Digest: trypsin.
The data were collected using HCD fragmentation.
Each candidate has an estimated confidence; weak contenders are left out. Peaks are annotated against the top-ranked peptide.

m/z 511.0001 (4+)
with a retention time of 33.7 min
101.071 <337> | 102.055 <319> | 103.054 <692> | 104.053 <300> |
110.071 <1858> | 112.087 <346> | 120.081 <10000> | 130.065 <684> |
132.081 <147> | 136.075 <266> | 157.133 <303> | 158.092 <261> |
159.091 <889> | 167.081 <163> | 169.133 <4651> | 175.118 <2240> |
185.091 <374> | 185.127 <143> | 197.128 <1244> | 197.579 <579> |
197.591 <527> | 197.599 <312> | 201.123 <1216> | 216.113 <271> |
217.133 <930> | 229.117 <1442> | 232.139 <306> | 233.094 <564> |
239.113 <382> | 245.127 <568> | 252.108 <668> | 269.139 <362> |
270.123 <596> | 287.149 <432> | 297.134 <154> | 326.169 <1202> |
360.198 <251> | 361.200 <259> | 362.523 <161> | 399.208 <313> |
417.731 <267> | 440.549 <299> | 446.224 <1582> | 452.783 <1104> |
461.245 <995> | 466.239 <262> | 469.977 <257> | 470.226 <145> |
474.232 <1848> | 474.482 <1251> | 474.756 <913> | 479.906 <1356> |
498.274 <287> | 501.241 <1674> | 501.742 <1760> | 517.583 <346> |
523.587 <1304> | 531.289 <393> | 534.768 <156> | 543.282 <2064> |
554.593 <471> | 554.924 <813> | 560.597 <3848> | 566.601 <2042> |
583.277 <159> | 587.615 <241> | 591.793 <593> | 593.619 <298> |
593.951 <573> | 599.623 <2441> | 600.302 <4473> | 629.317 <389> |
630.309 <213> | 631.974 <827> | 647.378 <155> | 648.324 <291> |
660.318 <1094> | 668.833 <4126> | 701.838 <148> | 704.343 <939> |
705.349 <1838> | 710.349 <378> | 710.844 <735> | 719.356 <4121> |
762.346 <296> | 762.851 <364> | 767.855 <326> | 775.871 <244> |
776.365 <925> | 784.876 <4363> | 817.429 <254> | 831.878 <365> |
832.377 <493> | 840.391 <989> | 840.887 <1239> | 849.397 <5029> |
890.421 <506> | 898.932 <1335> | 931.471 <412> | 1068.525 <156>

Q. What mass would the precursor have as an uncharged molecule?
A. Multiplying (m/z − 1.00728) by 4 gives a neutral mass of 2039.971 Da.

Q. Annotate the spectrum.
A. y1 +R 175.12, y4 +LNE 531.29, y6^2+ +FR 417.73, y7^2+ +N 474.76, y8^2+ +H 543.28, y8^3+ 362.52, y9^2+ +N 600.30, y10^2+ +H 668.83, y10^3+ 446.22, y11^2+ +T 719.36, y11^3+ 479.91, y12^2+ +M 784.88, y12^3+ 523.59, y13^2+ +E 849.40, y13^3+ 566.60, y14^2+ +V 898.93, y14^3+ 599.62, y15^3+ +P 631.97, y15^4+ 474.23, b2 +FP 245.13, y1-NH3 158.09, y6-NH3 817.43, y7-NH3 931.47, y7-NH3^2+ 466.24, y8-NH3 1068.53, y8-NH3^2+ 534.77, y9-NH3^2+ 591.79, y10-NH3^2+ 660.32, y11-H2O^2+ 710.35, y11-NH3^2+ 710.84, y12-H2O^2+ 775.87, y12-NH3^2+ 776.37, y13-H2O^2+ 840.39, y13-NH3^2+ 840.89, y14-NH3^2+ 890.42, a2 217.13, int. PV-CO 169.13, int. PV 197.13, int. VE-CO 201.12, int. VE 229.12, int. MT 233.09, int. TH 239.11, int. HN 252.11, int. PVE 326.17, Imm-E 102.06, Imm-M 104.05, Imm-H 110.07, Imm-R-NH3 112.09, Imm-F 120.08, y15^4+ iso1 474.48

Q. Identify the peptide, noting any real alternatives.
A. FPVEMTHNHNFRLNER (high, 99%)